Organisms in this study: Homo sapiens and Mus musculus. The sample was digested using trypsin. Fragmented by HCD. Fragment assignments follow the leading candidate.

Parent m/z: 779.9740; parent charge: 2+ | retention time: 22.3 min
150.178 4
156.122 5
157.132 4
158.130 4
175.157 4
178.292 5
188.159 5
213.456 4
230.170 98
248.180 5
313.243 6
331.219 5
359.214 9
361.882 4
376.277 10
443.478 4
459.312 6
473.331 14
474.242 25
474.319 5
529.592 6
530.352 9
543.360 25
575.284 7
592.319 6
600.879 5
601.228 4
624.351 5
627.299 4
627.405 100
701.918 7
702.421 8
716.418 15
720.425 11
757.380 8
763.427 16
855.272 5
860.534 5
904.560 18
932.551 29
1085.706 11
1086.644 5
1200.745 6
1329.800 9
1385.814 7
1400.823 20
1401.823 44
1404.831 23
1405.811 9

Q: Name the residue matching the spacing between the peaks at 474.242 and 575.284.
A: The residue matching the gap of 101.042 is threonine (T), residue mass 101.048.

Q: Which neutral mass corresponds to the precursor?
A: Neutral mass = 2 × (m/z − 1.00728) = 1557.933 Da.

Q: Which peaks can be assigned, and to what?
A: 230.17 -> whole tag; 331.22 -> a1; 359.21 -> b1; 376.28 -> y1; 473.33 -> y2; 474.24 -> b2; 530.35 -> y3; 543.36 -> y6++; 575.28 -> b3; 600.88 -> y7++; 627.41 -> y4; 904.56 -> a4; 932.55 -> b4; 1085.71 -> y6; 1200.75 -> y7

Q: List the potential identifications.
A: (+229.16)-EDTK(+229.16)PGPK(+229.16) (prob. 0.99)